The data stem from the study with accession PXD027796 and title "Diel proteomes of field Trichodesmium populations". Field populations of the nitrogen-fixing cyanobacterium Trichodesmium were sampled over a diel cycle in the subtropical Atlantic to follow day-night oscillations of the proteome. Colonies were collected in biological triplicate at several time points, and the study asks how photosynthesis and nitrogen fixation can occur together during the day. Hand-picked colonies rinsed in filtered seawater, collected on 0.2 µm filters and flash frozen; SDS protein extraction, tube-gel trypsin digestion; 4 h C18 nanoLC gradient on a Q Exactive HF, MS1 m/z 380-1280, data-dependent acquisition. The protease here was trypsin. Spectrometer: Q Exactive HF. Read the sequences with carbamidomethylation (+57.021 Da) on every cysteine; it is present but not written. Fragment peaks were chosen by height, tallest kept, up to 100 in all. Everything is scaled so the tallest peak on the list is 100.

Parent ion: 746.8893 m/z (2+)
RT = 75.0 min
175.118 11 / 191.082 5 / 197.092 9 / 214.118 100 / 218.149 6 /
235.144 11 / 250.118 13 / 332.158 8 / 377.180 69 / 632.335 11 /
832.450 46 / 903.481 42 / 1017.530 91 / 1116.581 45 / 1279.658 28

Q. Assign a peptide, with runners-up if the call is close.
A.
1. VNYVNASIEAKER [confident]

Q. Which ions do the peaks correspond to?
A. 175.118: y1, 197.092: b2-NH3, 214.118: b2, 377.180: b3, 632.335: y5, 832.450: y7, 903.481: y8, 1017.530: y9, 1279.658: y11

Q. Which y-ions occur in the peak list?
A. y1, y5, y7, y8, y9 and y11.